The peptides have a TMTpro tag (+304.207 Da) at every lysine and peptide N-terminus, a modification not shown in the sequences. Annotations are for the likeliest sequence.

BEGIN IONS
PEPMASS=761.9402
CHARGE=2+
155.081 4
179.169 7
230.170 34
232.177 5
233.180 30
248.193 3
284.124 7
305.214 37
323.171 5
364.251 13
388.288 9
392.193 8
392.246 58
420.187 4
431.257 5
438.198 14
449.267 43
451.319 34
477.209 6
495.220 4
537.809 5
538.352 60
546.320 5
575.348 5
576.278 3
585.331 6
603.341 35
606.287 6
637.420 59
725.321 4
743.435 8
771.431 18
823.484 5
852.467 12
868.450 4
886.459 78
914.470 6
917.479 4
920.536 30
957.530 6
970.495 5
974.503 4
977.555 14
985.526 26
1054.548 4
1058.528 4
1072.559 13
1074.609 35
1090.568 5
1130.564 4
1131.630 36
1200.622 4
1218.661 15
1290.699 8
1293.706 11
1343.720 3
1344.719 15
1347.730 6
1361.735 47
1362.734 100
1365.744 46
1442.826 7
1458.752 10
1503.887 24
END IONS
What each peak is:
  155.081 int GP
  284.124 int PAD
  305.214 intact tag
  323.171 int PGPA
  364.251 a1
  392.246 b1
  431.257 b2-H2O
  438.198 int PGPAD
  449.267 b2
  451.319 y1
  537.809 y8++
  538.352 y2
  546.320 b3
  575.348 a4
  585.331 b4-H2O
  603.341 b4
  637.420 y3
  743.435 a6
  771.431 b6
  823.484 y5
  868.450 b7-H2O
  886.459 b7
  920.536 y6
  957.530 a8
  977.555 y7
  985.526 b8
  1054.548 b9-H2O
  1072.559 b9
  1074.609 y8
  1131.630 y9
Peptide call: SGPGPADVSK 99%
Modifications: only the fixed ones
Precursor error: +0.7 ppm
Matched intensity: 59%
Backbone bonds with an ion: 9 of 9
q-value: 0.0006
Source protein: Filamin-A (Flna, Q8BTM8)
Taxon: Mus musculus
Precursor neutral mass: 1521.866 Da

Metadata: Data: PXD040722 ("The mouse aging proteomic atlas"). Species of origin: Mus musculus. Experimental condition: strain: C57BL/6J; genotype: wild type; mixed in run: ages 6, 15, 24 and 30 months. The sample was digested using trypsin. The spectra were recorded on Orbitrap Fusion Lumos.